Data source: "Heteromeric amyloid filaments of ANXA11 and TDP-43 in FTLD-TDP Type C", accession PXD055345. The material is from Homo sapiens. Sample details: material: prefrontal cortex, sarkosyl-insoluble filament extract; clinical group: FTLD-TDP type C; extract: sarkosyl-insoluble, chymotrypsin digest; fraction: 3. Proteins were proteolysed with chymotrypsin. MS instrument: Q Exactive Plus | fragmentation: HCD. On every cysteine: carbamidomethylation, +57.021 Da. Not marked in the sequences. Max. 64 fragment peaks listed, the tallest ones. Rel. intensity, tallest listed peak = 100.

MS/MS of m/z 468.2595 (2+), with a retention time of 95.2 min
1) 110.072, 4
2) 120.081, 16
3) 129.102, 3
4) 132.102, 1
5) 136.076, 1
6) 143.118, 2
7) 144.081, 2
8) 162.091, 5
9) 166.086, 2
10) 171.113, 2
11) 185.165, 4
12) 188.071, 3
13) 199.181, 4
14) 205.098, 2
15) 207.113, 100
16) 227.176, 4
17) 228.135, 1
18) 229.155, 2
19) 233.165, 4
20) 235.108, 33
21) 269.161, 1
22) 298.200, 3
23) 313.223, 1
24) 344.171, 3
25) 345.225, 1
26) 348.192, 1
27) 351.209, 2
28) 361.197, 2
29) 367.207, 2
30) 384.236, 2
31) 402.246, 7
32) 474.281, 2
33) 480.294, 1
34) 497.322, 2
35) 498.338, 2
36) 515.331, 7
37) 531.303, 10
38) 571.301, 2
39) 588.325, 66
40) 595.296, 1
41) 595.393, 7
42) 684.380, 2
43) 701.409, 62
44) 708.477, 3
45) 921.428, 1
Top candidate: SFLGGIRW
ID confidence: toss-up
Runners-up: SFIGGIRW, toss-up
Mass alone cannot separate the I and L versions.
Measured neutral mass: 934.504 Da
Identified fragments (best match):
1) 110.072, 4 (unassigned)
2) 120.081, 16 (immonium F)
3) 129.102, 3 (unassigned)
4) 132.102, 1 (unassigned)
5) 136.076, 1 (unassigned)
6) 143.118, 2 (internal-LG-CO)
7) 144.081, 2 (unassigned)
8) 162.091, 5 (unassigned)
9) 166.086, 2 (unassigned)
10) 171.113, 2 (internal-LG)
11) 185.165, 4 (unassigned)
12) 188.071, 3 (unassigned)
13) 199.181, 4 (unassigned)
14) 205.098, 2 (y1)
15) 207.113, 100 (a2)
16) 227.176, 4 (unassigned)
17) 228.135, 1 (internal-LGG)
18) 229.155, 2 (unassigned)
19) 233.165, 4 (unassigned)
20) 235.108, 33 (b2)
21) 269.161, 1 (unassigned)
22) 298.200, 3 (unassigned)
23) 313.223, 1 (unassigned)
24) 344.171, 3 (y2-NH3)
25) 345.225, 1 (unassigned)
26) 348.192, 1 (b3)
27) 351.209, 2 (y6++)
28) 361.197, 2 (y2)
29) 367.207, 2 (unassigned)
30) 384.236, 2 (internal-GGIR)
31) 402.246, 7 (unassigned)
32) 474.281, 2 (y3)
33) 480.294, 1 (unassigned)
34) 497.322, 2 (unassigned)
35) 498.338, 2 (unassigned)
36) 515.331, 7 (unassigned)
37) 531.303, 10 (y4)
38) 571.301, 2 (y5-NH3)
39) 588.325, 66 (y5)
40) 595.296, 1 (unassigned)
41) 595.393, 7 (unassigned)
42) 684.380, 2 (y6-NH3)
43) 701.409, 62 (y6)
44) 708.477, 3 (unassigned)
45) 921.428, 1 (unassigned)